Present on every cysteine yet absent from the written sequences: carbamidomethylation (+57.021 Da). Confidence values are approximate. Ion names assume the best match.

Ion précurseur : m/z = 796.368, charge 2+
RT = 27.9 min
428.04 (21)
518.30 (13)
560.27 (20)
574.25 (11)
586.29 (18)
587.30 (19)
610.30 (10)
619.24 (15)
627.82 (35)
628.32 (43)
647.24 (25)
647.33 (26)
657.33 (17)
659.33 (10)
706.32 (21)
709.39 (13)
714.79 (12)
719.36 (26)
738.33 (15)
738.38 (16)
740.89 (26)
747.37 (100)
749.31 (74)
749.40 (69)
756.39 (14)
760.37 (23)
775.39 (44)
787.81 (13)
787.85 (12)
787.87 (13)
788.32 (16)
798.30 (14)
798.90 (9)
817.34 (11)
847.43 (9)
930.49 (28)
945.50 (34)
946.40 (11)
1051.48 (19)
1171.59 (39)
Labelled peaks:
  518.30 y5
  647.33 y6 +E
  775.39 y7 +Q
  945.50 y9 +GL
  1171.59 y11 +PE
  586.29 y11++
  647.24 b5
  817.34 b7 +GL
  627.82 y12-H3PO4++
  719.36 b7-H3PO4
  847.43 b8-H3PO4
  619.24 a5
  747.37 p-H3PO4++
  787.87 p-NH3++
  628.32 y12-H3PO4++ 13C
Top hit: (pyro)-QKT(ph)PEGLQESANVK
Match confidence: 0.90
Could also be: nothing close
Modifications: cyclisation to pyroglutamate on the N-terminus and phosphorylation on T3; Share of listed intensity explained: 47%; Cleavages seen: 5 of 13; Source protein: Microtubule-actin cross-linking factor 1, isoforms 1/2/3/4/5 (MACF1, Q9UPN3); Residues: 2018-2031; Organism: Homo sapiens

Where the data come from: Material from Homo sapiens was analysed. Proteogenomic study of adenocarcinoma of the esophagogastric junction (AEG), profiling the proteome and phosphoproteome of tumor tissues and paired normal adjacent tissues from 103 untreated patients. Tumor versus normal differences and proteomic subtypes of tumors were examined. Digestion: trypsin. Spectrometer: autoflex.